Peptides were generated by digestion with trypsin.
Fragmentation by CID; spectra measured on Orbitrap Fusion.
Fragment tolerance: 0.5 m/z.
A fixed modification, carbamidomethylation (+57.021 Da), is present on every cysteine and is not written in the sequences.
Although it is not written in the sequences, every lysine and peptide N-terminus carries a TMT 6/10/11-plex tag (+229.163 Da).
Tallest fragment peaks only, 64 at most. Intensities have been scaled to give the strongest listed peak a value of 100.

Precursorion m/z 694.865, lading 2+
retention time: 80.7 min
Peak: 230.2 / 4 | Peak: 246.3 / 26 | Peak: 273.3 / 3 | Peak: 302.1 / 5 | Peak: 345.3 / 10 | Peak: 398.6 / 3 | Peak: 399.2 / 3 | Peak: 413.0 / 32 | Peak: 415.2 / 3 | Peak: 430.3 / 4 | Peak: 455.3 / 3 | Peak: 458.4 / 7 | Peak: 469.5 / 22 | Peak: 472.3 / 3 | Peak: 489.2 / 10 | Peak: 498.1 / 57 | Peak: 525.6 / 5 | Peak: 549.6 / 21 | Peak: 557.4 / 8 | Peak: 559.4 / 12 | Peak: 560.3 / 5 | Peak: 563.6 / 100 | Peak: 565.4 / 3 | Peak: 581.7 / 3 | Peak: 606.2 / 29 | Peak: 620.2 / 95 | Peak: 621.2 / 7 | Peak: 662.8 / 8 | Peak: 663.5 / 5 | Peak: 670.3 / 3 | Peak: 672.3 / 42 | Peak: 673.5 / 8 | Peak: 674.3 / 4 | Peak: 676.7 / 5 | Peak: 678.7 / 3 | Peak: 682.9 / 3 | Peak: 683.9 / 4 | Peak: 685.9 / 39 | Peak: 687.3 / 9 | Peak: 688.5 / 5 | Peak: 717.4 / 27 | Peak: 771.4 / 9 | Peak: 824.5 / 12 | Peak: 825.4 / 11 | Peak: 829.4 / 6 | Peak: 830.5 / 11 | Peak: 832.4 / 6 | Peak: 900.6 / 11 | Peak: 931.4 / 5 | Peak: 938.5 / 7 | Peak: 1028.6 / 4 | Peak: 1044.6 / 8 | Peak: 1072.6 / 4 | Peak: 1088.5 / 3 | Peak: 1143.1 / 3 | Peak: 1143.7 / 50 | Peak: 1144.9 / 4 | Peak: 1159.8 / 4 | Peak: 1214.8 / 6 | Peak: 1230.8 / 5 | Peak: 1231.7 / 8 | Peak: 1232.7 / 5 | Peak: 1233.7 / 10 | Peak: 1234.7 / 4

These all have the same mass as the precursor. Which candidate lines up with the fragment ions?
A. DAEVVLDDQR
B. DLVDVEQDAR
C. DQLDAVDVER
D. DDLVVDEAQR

Answer: B
Matched fragment ions of the b and y series: 3 for A, 15 for B, 5 for C and 6 for D.

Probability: 99%
Peak identities: b8 (1143.7) | b4 (672.3) | parent-H2O++ (685.9) | y6 (717.4) | y2 (246.3) | b6 (900.6) | b1 (345.3) | y4 (489.2) | b5 (771.4) | b3 (557.4) | y9 (1044.6) | b2 (458.4) | b9 (1214.8) | y7 (832.4) | y8 (931.4) | a2 (430.3) | b7 (1028.6) | b8 iso1 (1144.9) | y4-NH3 (472.3)